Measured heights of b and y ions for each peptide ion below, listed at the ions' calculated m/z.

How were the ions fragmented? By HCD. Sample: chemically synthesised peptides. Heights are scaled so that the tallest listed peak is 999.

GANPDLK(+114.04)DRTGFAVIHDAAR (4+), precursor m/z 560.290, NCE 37
[
#1 129.066,250 = b2
#2 175.119,300 = y1
#3 243.109,90 = b3
#4 246.156,50 = y2
#5 285.143,599 = y5^2
#6 317.193,450 = y3
#7 341.685,180 = y6^2
#8 391.219,50 = y7^2
#9 426.738,70 = y8^2
#10 432.220,569 = y4
#11 438.574,60 = y12^3
#12 476.916,80 = y13^3
#13 500.272,90 = y9^2
#14 528.783,40 = y10^2
#15 557.293,40 = b15^3
#16 557.629,80 = y14^3
#17 569.279,999 = y5
#18 595.324,170 = y15^3
#19 633.666,80 = y16^3
#20 657.357,140 = y12^2
#21 666.017,290 = y17^3
#22 682.363,490 = y6
#23 714.871,210 = y13^2
#24 781.432,210 = y7
#25 835.436,40 = b15^2
#26 835.940,210 = y14^2
#27 852.469,140 = y8
#28 892.482,290 = y15^2
#29 949.995,450 = y16^2
#30 998.522,100 = y17^2
]

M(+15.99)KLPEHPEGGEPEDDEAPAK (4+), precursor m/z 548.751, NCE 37
[
#1 147.113,240 = y1
#2 195.114,30 = b3^2
#3 218.150,160 = y2
#4 276.138,280 = b2
#5 315.203,999 = y3
#6 376.692,50 = b6^2
#7 386.240,400 = y4
#8 389.222,390 = b3
#9 486.219,80 = y9^2
#10 489.739,70 = b8^2
#11 515.282,250 = y5
#12 518.250,50 = b9^2
#13 546.761,340 = b10^2
#14 611.282,799 = b11^2
#15 615.317,30 = b5
#16 630.309,230 = y6
#17 659.808,30 = b12^2
#18 745.336,549 = y7
#19 752.376,240 = b6
#20 874.379,80 = y8
#21 1157.496,20 = y11
#22 1221.557,20 = b11
]

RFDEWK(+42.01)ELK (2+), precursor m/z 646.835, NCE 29
[
#1 147.113,330 = y1
#2 260.197,470 = y2
#3 304.177,10 = b2
#4 389.239,90 = y3
#5 419.204,220 = b3
#6 452.719,120 = b6^2
#7 517.241,100 = b7^2
#8 548.246,160 = b4
#9 559.345,50 = y4
#10 573.783,10 = b8^2
#11 734.326,150 = b5
#12 745.424,90 = y5
#13 874.467,130 = y6
#14 904.431,300 = b6
#15 989.494,30 = y7
#16 1033.474,999 = b7
#17 1136.562,40 = y8
#18 1146.558,400 = b8
]

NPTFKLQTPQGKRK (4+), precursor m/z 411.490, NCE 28
[
#1 147.113,113 = y1
#2 212.103,113 = b2
#3 238.485,38 = y6^3
#4 244.669,19 = y4^2
#5 303.214,38 = y2
#6 351.203,19 = b6^2
#7 352.549,38 = y9^3
#8 357.224,999 = y6^2
#9 395.247,245 = y10^3
#10 407.748,848 = y7^2
#11 431.309,19 = y3
#12 444.270,396 = y11^3
#13 471.778,302 = y8^2
#14 477.953,923 = y12^3
#15 488.330,207 = y4
#16 510.303,584 = y13^3
#17 528.320,452 = y9^2
#18 592.367,320 = y10^2
#19 616.389,75 = y5
#20 665.901,132 = y11^2
#21 701.398,19 = b6
#22 713.442,207 = y6
#23 716.425,94 = y12^2
#24 814.489,38 = y7
]

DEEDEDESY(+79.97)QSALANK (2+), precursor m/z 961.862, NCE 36
[
#1 147.113,140 = y1
#2 245.077,999 = b2
#3 261.156,440 = y2
#4 332.193,699 = y3
#5 374.119,140 = b3
#6 445.277,539 = y4
#7 489.146,180 = b4
#8 516.314,200 = y5
#9 603.346,420 = y6
#10 731.405,170 = y7
#11 1061.466,340 = y9
#12 1305.536,170 = y11
]

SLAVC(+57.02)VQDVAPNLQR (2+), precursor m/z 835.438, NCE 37
[
#1 175.119,340 = y1
#2 201.123,999 = b2
#3 272.160,999 = b3
#4 303.178,80 = y2
#5 371.229,100 = b4
#6 627.357,929 = y5
#7 698.394,599 = y6
#8 797.463,819 = y7
#9 912.490,749 = y8
#10 1040.548,839 = y9
#11 1139.617,549 = y10
#12 1299.647,689 = y11
#13 1398.716,90 = y12
]

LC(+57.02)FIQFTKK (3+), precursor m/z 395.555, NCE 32
[
#1 147.113,370 = y1
#2 262.166,60 = y4^2
#3 274.122,999 = b2
#4 275.208,569 = y2
#5 326.195,30 = y5^2
#6 376.255,639 = y3
#7 382.737,110 = y6^2
#8 421.190,749 = b3
#9 456.271,90 = y7^2
#10 523.324,839 = y4
#11 534.274,70 = b4
#12 536.286,150 = y8^2
#13 651.382,669 = y5
#14 764.466,639 = y6
#15 911.535,110 = y7
]

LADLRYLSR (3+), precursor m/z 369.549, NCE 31
[
#1 175.119,80 = y1
#2 185.128,20 = b2
#3 262.151,30 = y2
#4 347.703,20 = y5^2
#5 375.235,30 = y3
#6 404.245,999 = y6^2
#7 461.759,170 = y7^2
#8 497.277,300 = y8^2
#9 538.298,130 = y4
#10 732.404,10 = b6
]

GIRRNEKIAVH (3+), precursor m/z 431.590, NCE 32
[
#1 156.077,999 = y1
#2 171.113,10 = b2
#3 242.161,30 = b4^2
#4 255.145,50 = y2
#5 299.183,30 = b5^2
#6 326.182,30 = y3
#7 363.704,60 = b6^2
#8 427.751,130 = b7^2
#9 439.266,40 = y4
#10 484.293,110 = b8^2
#11 519.812,569 = b9^2
#12 567.361,20 = y5
#13 569.346,549 = b10^2
#14 726.401,30 = b6
#15 1038.617,10 = b9
]

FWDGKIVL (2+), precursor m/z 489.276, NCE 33
[
#1 132.102,914 = y1
#2 231.170,191 = y2
#3 334.155,617 = b2
#4 449.182,191 = b3
#5 529.371,340 = y5
#6 634.298,255 = b5
#7 644.398,999 = y6
#8 747.382,510 = b6
#9 830.477,361 = y7
#10 846.451,170 = b7
]

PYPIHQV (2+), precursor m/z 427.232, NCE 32
[
#1 118.086,130 = y1
#2 246.145,180 = y2
#3 261.123,380 = b2
#4 297.174,90 = y5^2
#5 304.663,40 = b5^2
#6 383.204,999 = y3
#7 471.260,30 = b4
#8 496.288,100 = y4
#9 593.341,779 = y5
#10 608.319,90 = b5
#11 756.404,170 = y6
]

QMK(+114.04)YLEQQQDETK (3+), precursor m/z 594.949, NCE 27
[
#1 147.113,150 = y1
#2 248.160,400 = y2
#3 260.106,100 = b2
#4 310.648,70 = y5^2
#5 374.677,130 = y6^2
#6 377.203,160 = y3
#7 389.699,40 = b5^2
#8 438.707,160 = y7^2
#9 454.221,40 = b6^2
#10 492.230,480 = y4
#11 502.244,110 = b3
#12 503.228,60 = y8^2
#13 518.250,60 = b7^2
#14 559.770,90 = y9^2
#15 620.289,999 = y5
#16 665.308,40 = b4
#17 748.347,969 = y6
#18 762.370,410 = y11^2
#19 778.392,110 = b5
#20 827.891,90 = y12^2
#21 876.406,779 = y7
#22 907.434,140 = b6
#23 1005.448,519 = y8
#24 1118.532,90 = y9
]

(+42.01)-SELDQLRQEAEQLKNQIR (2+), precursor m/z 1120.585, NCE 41
[
#1 130.050,350 = b1
#2 175.119,999 = y1
#3 259.092,310 = b2
#4 288.203,200 = y2
#5 372.177,629 = b3
#6 416.262,250 = y3
#7 487.203,529 = b4
#8 530.305,350 = y4
#9 606.796,30 = b10^2
#10 615.262,160 = b5
#11 658.399,280 = y5
#12 728.346,130 = b6
#13 756.916,60 = y12^2
#14 771.484,220 = y6
#15 813.458,100 = y13^2
#16 877.487,989 = y14^2
#17 884.447,290 = b7
#18 899.542,430 = y7
#19 912.958,90 = b15^2
#20 935.000,50 = y15^2
#21 991.543,160 = y16^2
#22 1012.506,80 = b8
#23 1028.585,190 = y8
#24 1099.622,450 = y9
#25 1141.548,230 = b9
#26 1212.585,130 = b10
#27 1228.664,220 = y10
#28 1341.628,350 = b11
#29 1356.723,280 = y11
#30 1469.687,180 = b12
#31 1582.771,80 = b13
]